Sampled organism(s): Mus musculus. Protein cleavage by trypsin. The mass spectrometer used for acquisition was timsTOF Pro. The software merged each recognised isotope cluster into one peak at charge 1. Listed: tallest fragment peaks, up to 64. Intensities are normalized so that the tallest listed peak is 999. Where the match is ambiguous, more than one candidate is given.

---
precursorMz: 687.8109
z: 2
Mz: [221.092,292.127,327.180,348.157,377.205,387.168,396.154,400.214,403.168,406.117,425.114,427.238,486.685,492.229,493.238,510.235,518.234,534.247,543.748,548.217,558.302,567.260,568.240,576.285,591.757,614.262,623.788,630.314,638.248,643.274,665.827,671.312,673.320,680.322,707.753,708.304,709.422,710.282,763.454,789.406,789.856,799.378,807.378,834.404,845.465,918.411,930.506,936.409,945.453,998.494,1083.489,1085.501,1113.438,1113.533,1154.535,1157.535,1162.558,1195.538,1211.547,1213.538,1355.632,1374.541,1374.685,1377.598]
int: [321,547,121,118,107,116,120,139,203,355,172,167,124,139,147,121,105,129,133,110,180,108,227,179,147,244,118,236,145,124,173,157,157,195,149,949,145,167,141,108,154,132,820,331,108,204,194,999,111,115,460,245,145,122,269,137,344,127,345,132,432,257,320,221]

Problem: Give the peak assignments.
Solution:
- y3+ +TEK, 377.205
- y4+ +D, 492.229
- y6+ +SE, 708.304
- y7+ +V, 807.378
- y8+ +E, 936.409
- y9+ +F, 1083.489
- y10+ +A, 1154.535
- y11+ +G, 1211.547
- b2+ +YG, 221.092
- b3+ +A, 292.127
- b5+ +FE, 568.240
- y8-H2O+, 918.411
- int. AFE, 348.157

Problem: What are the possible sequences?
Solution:
1) YGAFEVSEDTEK (prob. 90%)

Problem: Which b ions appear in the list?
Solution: b2, b3 and b5.

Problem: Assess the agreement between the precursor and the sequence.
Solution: The m/z calculates to 687.8066, so the error is +6.2 ppm.

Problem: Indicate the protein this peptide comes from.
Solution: WD repeat-containing protein 11 (Wdr11, Q8K1X1), residues 1162 to 1173.

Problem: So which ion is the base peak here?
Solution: The ion y8+ accounts for m/z 936.409: the last 8 residues (EVSEDTEK), charge 1+.